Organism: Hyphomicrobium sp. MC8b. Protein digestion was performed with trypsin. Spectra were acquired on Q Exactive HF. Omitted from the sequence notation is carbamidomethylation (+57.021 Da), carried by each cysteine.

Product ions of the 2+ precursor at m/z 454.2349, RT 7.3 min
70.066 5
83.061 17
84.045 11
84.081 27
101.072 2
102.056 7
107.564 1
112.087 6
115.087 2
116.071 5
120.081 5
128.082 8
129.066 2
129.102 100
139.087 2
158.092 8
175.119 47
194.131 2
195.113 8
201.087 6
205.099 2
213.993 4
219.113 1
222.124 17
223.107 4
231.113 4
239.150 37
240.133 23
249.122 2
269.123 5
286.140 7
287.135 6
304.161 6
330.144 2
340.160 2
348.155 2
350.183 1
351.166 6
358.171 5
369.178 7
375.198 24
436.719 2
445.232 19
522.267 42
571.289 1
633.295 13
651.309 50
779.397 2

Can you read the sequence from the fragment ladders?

Precursor m/z 454.2349, charge 2+, neutral mass 906.455 Da.

y series from the C-terminal end, starting value H2O + H+ (19.018):
y1 175.119: +156.101 = R
y2 304.161: +129.042 = E
y3 375.198: +71.037 = A
y4 522.267: +147.069 = F
y5 651.309: +129.042 = E
y6 779.397: +128.088 = K
Difference between MH+ and the last y ion: 128.07 = Q

Answer: the peptide is QKEFAER, with calculated mass 906.456 Da.

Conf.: high, 99%
Ion assignments:
E-H2O immonium	84.045
K-NH3 immonium	84.081
a1	101.072
E immonium	102.056
R-NH3 immonium	112.087
F immonium	120.081
y1-NH3	158.092
y1	175.119
internal-AE	201.087
internal-FA	219.113
b2-H2O	239.150
b2-NH3	240.133
y2-NH3	287.135
y2	304.161
internal-EFA-H2O	330.144
internal-EFA	348.155
y3-NH3	358.171
b3-NH3	369.178
y3	375.198
precursor-H2O 2+	445.232
y4	522.267
y5-H2O	633.295
y5	651.309
y6	779.397